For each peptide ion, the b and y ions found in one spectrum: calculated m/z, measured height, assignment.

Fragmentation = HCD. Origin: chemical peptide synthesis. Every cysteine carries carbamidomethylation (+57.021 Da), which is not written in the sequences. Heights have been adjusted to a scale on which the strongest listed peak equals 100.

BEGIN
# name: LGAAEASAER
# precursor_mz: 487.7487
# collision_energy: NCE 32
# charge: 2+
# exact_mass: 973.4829
peak_mz 861.406 int 100.0 ann y9
peak_mz 533.268 int 88.0 ann y5
peak_mz 662.310 int 88.0 ann y6
peak_mz 733.348 int 77.0 ann y7
peak_mz 171.113 int 67.0 ann b2
peak_mz 242.150 int 46.0 ann b3
peak_mz 804.385 int 39.0 ann y8
peak_mz 462.231 int 38.0 ann y4
peak_mz 175.119 int 16.0 ann y1
peak_mz 375.199 int 8.0 ann y3
peak_mz 313.187 int 7.0 ann b4
peak_mz 304.162 int 5.0 ann y2
peak_mz 367.177 int 3.0 ann y7²⁺
peak_mz 442.230 int 3.0 ann b5
END

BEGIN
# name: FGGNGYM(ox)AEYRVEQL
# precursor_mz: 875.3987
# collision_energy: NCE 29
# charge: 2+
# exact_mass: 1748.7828
peak_mz 1007.516 int 100.0 ann y8
peak_mz 1154.551 int 83.0 ann y9
peak_mz 807.436 int 58.0 ann y6
peak_mz 936.479 int 50.0 ann y7
peak_mz 644.373 int 40.0 ann y5
peak_mz 1374.636 int 32.0 ann y11
peak_mz 1490.637 int 27.0 ann b13
peak_mz 1317.614 int 25.0 ann y10
peak_mz 205.097 int 23.0 ann b2
peak_mz 260.160 int 22.0 ann y2
peak_mz 1262.526 int 18.0 ann b11
peak_mz 809.851 int 14.0 ann b14²⁺
peak_mz 262.119 int 13.0 ann b3
peak_mz 376.162 int 12.0 ann b4
peak_mz 745.822 int 12.0 ann b13²⁺
peak_mz 433.183 int 11.0 ann b5
peak_mz 132.102 int 10.0 ann y1
peak_mz 631.767 int 8.0 ann b11²⁺
peak_mz 389.203 int 7.0 ann y3
peak_mz 943.361 int 7.0 ann b9
peak_mz 1361.594 int 7.0 ann b12
peak_mz 596.246 int 6.0 ann b6
END

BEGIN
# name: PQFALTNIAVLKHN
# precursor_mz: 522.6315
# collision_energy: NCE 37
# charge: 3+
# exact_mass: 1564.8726
peak_mz 270.120 int 100.0 ann y2
peak_mz 444.224 int 46.0 ann b4
peak_mz 226.119 int 44.0 ann b2
peak_mz 681.404 int 41.0 ann y6
peak_mz 610.367 int 30.0 ann y5
peak_mz 511.299 int 29.0 ann y4
peak_mz 557.308 int 27.0 ann b5
peak_mz 398.215 int 25.0 ann y3
peak_mz 772.399 int 25.0 ann b7
peak_mz 373.187 int 24.0 ann b3
peak_mz 133.061 int 13.0 ann y1
peak_mz 658.356 int 9.0 ann b6
peak_mz 341.206 int 6.0 ann y6²⁺
peak_mz 305.687 int 5.0 ann y5²⁺
peak_mz 794.488 int 5.0 ann y7
peak_mz 908.531 int 4.0 ann y8
peak_mz 1009.579 int 4.0 ann y9
peak_mz 397.748 int 3.0 ann y7²⁺
peak_mz 885.483 int 3.0 ann b8
peak_mz 256.153 int 2.0 ann y4²⁺
peak_mz 454.769 int 2.0 ann y8²⁺
peak_mz 505.293 int 2.0 ann y9²⁺
peak_mz 1193.700 int 2.0 ann y11
END

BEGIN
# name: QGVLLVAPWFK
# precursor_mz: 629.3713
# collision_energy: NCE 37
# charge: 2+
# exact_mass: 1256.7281
peak_mz 577.313 int 100.0 ann y4
peak_mz 285.156 int 53.0 ann b3
peak_mz 294.181 int 45.0 ann y2
peak_mz 648.350 int 35.0 ann y5
peak_mz 186.087 int 33.0 ann b2
peak_mz 747.419 int 22.0 ann y6
peak_mz 480.261 int 16.0 ann y3
peak_mz 860.503 int 14.0 ann y7
peak_mz 147.113 int 13.0 ann y1
peak_mz 973.587 int 9.0 ann y8
peak_mz 398.240 int 5.0 ann b4
peak_mz 511.324 int 1.0 ann b5
peak_mz 1072.655 int 1.0 ann y9
peak_mz 1129.677 int 1.0 ann y10
END

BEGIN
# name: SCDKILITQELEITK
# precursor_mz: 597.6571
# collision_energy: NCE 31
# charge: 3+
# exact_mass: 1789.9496
peak_mz 717.360 int 100.0 ann b6
peak_mz 732.414 int 64.0 ann y6
peak_mz 604.276 int 52.0 ann b5
peak_mz 961.520 int 48.0 ann y8
peak_mz 603.371 int 45.0 ann y5
peak_mz 248.160 int 35.0 ann y2
peak_mz 860.472 int 34.0 ann y7
peak_mz 147.113 int 30.0 ann y1
peak_mz 830.444 int 29.0 ann b7
peak_mz 490.287 int 26.0 ann y4
peak_mz 361.245 int 22.0 ann y3
peak_mz 248.070 int 20.0 ann b2
peak_mz 491.192 int 17.0 ann b4
peak_mz 363.097 int 11.0 ann b3
peak_mz 466.250 int 10.0 ann b8²⁺
peak_mz 481.264 int 8.0 ann y8²⁺
peak_mz 1074.604 int 7.0 ann y9
peak_mz 415.726 int 5.0 ann b7²⁺
peak_mz 931.492 int 5.0 ann b8
peak_mz 359.184 int 4.0 ann b6²⁺
peak_mz 530.279 int 4.0 ann b9²⁺
peak_mz 594.800 int 3.0 ann b10²⁺
peak_mz 852.466 int 3.0 ann y14²⁺
peak_mz 1059.550 int 2.0 ann b9
END

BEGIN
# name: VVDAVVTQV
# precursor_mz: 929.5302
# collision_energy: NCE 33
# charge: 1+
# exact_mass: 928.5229
peak_mz 385.208 int 100.0 ann b4
peak_mz 484.277 int 34.0 ann b5
peak_mz 314.171 int 28.0 ann b3
peak_mz 199.144 int 12.0 ann b2
peak_mz 246.145 int 5.0 ann y2
peak_mz 347.193 int 5.0 ann y3
peak_mz 583.345 int 3.0 ann b6
END